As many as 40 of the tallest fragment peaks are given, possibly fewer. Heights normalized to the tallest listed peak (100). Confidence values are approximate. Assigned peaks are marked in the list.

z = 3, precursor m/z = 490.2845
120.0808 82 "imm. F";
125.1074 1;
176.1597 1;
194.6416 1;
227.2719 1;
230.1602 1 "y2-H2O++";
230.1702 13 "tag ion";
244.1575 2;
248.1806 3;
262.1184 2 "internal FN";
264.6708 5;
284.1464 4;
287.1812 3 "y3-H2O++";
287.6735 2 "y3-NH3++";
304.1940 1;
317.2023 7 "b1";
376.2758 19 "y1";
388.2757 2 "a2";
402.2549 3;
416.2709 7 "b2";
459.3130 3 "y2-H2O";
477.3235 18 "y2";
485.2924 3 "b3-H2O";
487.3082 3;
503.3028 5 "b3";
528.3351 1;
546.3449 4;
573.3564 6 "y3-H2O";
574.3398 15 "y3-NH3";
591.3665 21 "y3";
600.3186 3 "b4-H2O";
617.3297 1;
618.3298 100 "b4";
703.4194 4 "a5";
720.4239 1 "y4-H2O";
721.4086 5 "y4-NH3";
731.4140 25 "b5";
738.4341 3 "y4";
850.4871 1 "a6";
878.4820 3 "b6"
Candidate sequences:
1. [TMT6plex]-SVSDLFNTK[TMT6plex] [secure, 99%]
Molecular formula: C60[13C]8H111N13[15N]2O20; Theoretical neutral mass: 1467.8339 Da; Precursor mass error: -1.5 ppm; Protein: Nesprin-2 (SYNE2, Q8WXH0); Species: Homo sapiens; Stretches of unproven order: none

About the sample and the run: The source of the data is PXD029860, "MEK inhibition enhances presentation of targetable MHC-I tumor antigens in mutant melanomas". Sample species: Homo sapiens. Sample details: strain: SK-MEL-28; material: melanoma cells. Protease for the digest: trypsin. Instrument and fragmentation method: Orbitrap Exploris 480, HCD.